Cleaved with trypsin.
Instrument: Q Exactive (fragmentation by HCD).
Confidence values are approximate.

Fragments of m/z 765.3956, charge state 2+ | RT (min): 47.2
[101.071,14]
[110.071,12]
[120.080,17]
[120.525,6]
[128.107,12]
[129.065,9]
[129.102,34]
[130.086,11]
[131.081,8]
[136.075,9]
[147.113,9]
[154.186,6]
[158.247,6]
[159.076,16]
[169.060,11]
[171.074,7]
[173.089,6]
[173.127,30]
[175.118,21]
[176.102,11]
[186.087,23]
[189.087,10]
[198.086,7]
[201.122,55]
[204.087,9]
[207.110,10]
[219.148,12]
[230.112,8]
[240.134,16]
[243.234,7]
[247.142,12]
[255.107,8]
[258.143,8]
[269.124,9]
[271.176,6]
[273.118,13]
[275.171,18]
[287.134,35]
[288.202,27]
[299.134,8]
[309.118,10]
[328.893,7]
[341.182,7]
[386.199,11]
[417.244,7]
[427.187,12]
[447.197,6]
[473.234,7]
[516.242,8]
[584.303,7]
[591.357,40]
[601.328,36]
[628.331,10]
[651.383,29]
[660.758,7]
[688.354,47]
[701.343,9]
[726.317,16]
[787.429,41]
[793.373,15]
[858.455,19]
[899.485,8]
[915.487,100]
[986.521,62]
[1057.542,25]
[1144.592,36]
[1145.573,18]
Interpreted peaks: 101.071 immonium Q | 129.065 AG internal | 131.081 TG-CO internal | 159.076 TG internal | 173.127 a2 | 175.118 y1 | 186.087 GQ internal | 201.122 b2 | 230.112 SAA internal | 240.134 b3-H2O | 255.107 GQS-H2O internal | 258.143 b3 | 269.124 TGQ-H2O internal | 271.176 y2-NH3 | 273.118 GQS internal | 287.134 TGQ internal | 288.202 y2 | 386.199 b4 | 417.244 y3 | 473.234 b5 | 584.303 y5-NH3 | 601.328 y5 | 688.354 y6 | 787.429 y7 | 915.487 y9 | 986.521 y10 | 1144.592 y12
Shortlist:
  VTGQSAAGAVSPSEIR 99%
Modified residues: none; Calculated monoisotopic mass: 1528.7845 Da; Precursor error: -5.2 ppm; Intensity explained: 57%; Bond coverage: 12 of 15; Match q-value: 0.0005; Neutral mass: 1528.777 Da; Order not fixed by the main ion series: V1-T2, G8-A9, P12-S13